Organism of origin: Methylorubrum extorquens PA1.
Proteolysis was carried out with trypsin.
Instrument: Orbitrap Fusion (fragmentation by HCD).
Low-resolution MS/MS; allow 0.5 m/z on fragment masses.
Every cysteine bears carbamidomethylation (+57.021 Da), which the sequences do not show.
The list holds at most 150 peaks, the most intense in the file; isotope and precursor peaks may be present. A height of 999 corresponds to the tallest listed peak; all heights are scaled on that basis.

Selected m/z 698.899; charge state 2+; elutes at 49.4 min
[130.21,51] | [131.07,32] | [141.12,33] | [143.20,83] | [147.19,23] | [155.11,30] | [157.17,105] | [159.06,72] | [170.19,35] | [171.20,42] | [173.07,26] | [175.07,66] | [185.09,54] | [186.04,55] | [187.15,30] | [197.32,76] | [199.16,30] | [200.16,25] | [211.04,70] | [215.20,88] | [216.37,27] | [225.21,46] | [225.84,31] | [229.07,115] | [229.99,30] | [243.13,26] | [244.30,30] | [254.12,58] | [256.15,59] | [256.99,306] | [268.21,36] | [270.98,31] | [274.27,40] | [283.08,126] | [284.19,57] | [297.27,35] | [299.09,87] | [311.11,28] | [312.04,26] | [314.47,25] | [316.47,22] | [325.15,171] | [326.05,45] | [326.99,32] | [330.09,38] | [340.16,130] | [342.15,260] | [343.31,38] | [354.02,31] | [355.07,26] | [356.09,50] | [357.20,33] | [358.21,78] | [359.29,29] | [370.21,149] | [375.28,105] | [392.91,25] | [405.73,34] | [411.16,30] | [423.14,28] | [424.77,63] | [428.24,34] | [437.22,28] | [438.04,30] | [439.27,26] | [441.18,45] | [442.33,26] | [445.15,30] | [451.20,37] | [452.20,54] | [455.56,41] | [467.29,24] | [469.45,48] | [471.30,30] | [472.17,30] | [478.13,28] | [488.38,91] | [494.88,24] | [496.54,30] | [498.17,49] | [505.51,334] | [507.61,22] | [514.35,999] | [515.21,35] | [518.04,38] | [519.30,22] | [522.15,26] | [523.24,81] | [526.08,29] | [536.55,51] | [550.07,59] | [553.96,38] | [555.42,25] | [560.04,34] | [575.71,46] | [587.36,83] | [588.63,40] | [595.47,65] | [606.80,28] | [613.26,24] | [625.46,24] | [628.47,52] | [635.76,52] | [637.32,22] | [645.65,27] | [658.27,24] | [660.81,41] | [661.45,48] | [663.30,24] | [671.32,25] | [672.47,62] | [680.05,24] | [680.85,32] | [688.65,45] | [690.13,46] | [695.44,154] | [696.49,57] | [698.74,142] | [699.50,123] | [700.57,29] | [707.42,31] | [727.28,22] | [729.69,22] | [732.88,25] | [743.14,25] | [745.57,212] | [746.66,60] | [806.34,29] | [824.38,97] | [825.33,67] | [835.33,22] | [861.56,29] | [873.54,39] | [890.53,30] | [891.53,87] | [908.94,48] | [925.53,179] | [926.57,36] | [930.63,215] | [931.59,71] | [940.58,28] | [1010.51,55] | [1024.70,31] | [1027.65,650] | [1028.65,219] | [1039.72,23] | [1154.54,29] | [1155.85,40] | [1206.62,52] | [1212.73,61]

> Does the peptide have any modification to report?
Negative.

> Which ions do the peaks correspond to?
y10++ (514.35) | y10+ (1027.65) | y10-H2O++ (505.51) | y10+ M+1 (1028.65) | y9+ (930.63) | y7+ (745.57) | b5+ (370.21) | a2+ or y1-H2O+ (157.17) | y3+ (375.28) | y4+ (488.38) | b4+ (299.09) | b11-H2O+ (891.53) | y5+ (587.36) | y9+ M+1 (931.59) | y1+ (175.07) | y13+ (1212.73) | y7+ M+1 (746.66) | b2+ (185.09) | y2+ (274.27) | y8+ (873.54) | y4-NH3+ (471.30) | b6+ (467.29)

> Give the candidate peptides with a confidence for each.
ALGGAPGQGTVLTVR - near certain, 99%

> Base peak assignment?
Ion: y10++. m/z: 514.35. Corresponds to the last 10 residues (PGQGTVLTVR), charge 2+.